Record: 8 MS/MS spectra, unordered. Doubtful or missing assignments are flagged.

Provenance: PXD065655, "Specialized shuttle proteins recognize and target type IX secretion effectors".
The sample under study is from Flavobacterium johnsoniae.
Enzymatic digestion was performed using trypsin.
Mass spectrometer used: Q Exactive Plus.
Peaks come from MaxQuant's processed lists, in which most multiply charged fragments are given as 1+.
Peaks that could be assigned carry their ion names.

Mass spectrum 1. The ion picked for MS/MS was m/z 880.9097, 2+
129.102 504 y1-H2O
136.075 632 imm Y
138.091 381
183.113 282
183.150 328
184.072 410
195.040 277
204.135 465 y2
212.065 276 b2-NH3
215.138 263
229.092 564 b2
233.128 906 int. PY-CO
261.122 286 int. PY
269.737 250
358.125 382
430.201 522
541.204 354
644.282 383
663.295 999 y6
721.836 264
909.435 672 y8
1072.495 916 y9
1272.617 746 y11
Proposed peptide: NNPYSIYFVTDQN(+0.98)GK, probable, 90%
Modified residues: deamidation on N13
Chemical formula: C79H113N19O27
Calculated monoisotopic mass: 1759.8053 Da
Intensity explained: 63%
From protein: TonB-dependent receptor, plug (Fjoh_1438, A5FJZ8)
Observed mass: 1759.805 Da
Residues the ladder does not order: P3-Y4, S5-I6, F8-V9, T10-N13, G14-K15

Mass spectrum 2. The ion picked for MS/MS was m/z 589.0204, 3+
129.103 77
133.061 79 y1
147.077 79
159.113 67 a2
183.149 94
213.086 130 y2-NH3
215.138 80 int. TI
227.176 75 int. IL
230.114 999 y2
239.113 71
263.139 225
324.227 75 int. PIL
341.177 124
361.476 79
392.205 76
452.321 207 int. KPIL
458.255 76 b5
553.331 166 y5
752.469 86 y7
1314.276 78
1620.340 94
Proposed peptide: VSGTILEVTLAKPILPN, probable, 90%
Modified residues: none
Chemical formula: C81H141N19O24
Calculated monoisotopic mass: 1764.0397 Da
Intensity explained: 67%
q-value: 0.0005
Observed mass: 1764.039 Da
Residues the ladder does not order: V1-I5, L6-L10, A11-K12, P13-L15

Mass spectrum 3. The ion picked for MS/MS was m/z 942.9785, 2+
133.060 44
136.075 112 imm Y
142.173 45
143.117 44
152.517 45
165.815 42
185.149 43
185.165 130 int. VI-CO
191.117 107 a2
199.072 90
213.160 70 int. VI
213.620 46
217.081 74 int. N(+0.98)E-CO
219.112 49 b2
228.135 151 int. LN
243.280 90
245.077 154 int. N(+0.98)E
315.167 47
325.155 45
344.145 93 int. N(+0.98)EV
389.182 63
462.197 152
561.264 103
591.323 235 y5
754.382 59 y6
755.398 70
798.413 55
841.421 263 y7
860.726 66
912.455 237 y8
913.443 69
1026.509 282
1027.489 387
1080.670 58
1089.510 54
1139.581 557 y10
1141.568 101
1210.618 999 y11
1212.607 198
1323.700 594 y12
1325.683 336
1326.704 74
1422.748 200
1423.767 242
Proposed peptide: AFN(+0.98)EVIALNASYGPVYR, unlikely, 20%; or AFNEVIALNASYGPVYR isolated at M+1, unlikely, 10%; or none of these, likely, 70%
Observed mass: 1883.942 Da

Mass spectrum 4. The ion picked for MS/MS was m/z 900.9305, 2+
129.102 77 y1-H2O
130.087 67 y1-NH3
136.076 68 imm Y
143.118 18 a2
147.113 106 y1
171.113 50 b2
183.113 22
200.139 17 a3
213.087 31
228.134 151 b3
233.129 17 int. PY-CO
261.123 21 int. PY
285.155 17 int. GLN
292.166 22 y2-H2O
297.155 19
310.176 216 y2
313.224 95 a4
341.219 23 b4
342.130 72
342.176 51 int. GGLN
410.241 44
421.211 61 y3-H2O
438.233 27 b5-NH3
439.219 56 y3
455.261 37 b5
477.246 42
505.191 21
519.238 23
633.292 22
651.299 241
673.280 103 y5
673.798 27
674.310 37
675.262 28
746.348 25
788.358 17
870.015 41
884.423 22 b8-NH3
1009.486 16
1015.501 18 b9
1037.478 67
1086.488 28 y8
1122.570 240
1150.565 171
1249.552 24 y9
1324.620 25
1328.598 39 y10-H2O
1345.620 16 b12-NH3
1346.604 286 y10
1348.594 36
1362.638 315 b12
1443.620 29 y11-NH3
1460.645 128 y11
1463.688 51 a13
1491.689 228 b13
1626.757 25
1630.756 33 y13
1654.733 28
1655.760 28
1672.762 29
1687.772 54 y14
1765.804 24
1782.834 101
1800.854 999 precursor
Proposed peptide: LGGLNPYWNIPDEYK with a sodium ion in place of a proton (+21.982 Da) (unlocalised), probable, 90%
From protein: Protein involved in gliding motility SprC (SAMN05444388_108160, A0A1M5RIS8)
Observed mass: 1799.846 Da

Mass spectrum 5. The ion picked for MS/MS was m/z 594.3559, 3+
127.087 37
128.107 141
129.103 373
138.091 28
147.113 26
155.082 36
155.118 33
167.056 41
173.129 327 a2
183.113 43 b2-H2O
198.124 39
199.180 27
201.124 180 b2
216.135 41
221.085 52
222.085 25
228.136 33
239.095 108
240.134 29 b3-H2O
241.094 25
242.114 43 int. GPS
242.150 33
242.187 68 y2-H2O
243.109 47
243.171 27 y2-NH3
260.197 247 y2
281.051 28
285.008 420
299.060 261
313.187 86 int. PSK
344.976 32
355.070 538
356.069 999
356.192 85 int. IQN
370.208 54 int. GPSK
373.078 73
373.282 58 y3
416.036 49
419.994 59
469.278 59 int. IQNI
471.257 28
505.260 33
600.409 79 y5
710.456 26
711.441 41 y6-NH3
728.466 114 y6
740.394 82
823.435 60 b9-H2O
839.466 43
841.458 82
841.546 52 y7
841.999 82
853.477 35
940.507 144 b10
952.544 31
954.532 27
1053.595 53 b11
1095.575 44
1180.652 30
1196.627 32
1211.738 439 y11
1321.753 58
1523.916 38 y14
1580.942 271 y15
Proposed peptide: VTGPSKPSSVIQNIIKL, confident, 99%
Modified residues: none
Chemical formula: C80H141N21O24
Calculated monoisotopic mass: 1780.0458 Da
Intensity explained: 38%
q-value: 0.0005
From protein: SprC (sprC, A1E5U3)
Observed mass: 1780.046 Da
Residues the ladder does not order: V1-T2, P4-K6, P7-V10, N13-I14, K16-L17

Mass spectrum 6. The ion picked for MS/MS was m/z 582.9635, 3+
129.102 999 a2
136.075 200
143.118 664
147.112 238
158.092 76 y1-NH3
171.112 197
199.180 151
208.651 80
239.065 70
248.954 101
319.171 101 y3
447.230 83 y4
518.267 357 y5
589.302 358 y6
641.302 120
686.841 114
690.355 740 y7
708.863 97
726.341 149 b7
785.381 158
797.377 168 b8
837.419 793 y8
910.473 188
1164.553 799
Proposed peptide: GVKPNDN(+0.98)ALFTAAQGSR, possible, 60%; or GVKPN(+0.98)DNALFTAAQGSR, unlikely, 35%
Too few site-determining ions to place the modification firmly.
From protein: Ankyrin (Fjoh_4067, A5FCJ6)
Observed mass: 1745.869 Da

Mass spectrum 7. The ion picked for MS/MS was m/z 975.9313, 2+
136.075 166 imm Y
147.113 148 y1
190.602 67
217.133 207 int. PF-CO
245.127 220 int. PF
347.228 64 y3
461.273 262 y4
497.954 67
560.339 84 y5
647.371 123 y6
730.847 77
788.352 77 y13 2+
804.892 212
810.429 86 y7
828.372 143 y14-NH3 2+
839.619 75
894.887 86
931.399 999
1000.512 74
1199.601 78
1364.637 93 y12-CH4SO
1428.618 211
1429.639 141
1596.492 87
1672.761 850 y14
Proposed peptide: YDPFN(+0.98)NNQM(+15.99)YSVNSIK, unlikely, 30%; or YDPFNNN(+0.98)QM(+15.99)YSVNSIK, unlikely, 30%; or YDPFNN(+0.98)NQM(+15.99)YSVNSIK, unlikely, 30%; or YDPFNNNQ(+0.98)M(+15.99)YSVNSIK, unlikely, 5%
Too few site-determining ions to place the modification firmly.
From protein: SusC-like TonB-dependent receptor (Fjoh_0403, A5FMY7)
Observed mass: 1949.848 Da

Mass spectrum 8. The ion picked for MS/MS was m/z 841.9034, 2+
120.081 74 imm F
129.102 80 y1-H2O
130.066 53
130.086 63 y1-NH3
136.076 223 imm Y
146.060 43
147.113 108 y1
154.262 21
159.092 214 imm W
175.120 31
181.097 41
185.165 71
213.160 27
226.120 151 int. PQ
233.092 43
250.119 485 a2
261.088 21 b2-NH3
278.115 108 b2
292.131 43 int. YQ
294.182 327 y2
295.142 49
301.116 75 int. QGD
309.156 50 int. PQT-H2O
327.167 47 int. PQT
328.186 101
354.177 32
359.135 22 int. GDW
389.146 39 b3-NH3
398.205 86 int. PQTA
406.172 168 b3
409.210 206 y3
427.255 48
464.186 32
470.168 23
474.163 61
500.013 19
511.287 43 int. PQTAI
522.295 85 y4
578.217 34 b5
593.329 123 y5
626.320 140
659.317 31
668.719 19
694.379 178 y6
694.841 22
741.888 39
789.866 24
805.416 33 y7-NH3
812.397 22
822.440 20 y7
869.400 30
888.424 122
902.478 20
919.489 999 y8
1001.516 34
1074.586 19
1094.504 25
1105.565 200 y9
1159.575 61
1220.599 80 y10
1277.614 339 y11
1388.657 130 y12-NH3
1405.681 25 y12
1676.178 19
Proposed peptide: NYQGDWPQTAIDFK, probable, 90%
Modified residues: none
Chemical formula: C77H107N19O24
Calculated monoisotopic mass: 1681.7736 Da
Intensity explained: 79%
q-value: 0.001
Observed mass: 1681.792 Da
Residues the ladder does not order: N1-Y2